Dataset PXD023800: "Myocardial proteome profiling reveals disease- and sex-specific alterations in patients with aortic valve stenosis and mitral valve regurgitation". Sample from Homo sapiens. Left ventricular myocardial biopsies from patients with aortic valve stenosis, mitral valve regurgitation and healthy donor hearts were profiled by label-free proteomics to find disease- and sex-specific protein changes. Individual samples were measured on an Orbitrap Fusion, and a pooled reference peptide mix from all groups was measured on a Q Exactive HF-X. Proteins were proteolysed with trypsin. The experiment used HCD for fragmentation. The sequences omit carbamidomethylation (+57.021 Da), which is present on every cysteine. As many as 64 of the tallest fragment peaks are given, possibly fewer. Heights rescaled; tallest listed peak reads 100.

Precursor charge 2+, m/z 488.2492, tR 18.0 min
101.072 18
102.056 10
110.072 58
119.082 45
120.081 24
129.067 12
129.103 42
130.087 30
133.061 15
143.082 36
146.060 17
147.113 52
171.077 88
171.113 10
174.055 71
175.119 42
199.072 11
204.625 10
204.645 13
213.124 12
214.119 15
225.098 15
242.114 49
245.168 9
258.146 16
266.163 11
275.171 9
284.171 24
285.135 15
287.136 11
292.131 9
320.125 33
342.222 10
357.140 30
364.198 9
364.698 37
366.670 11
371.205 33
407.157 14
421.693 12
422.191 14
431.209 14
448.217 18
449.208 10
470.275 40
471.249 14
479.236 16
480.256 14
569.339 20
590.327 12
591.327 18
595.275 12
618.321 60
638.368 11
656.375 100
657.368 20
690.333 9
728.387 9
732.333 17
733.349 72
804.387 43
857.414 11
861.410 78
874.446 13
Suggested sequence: TW(+31.99)SVVSHK [90%]
PTMs: dioxidation on W2
Elemental formula: C43H66N12O14
Mass error: +1.7 ppm
Cleavages seen: 7 of 7
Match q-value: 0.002
Marked peaks: [(110.072, "imm H"), (129.103, "y1-H2O"), (130.087, "y1-NH3"), (147.113, "y1"), (266.163, "y2-H2O"), (284.171, "y2"), (292.131, "a2"), (320.125, "b2"), (371.205, "y3"), (407.157, "b3"), (470.275, "y4"), (569.339, "y5"), (638.368, "y6-H2O"), (656.375, "y6"), (857.414, "y7-NH3"), (874.446, "y7")]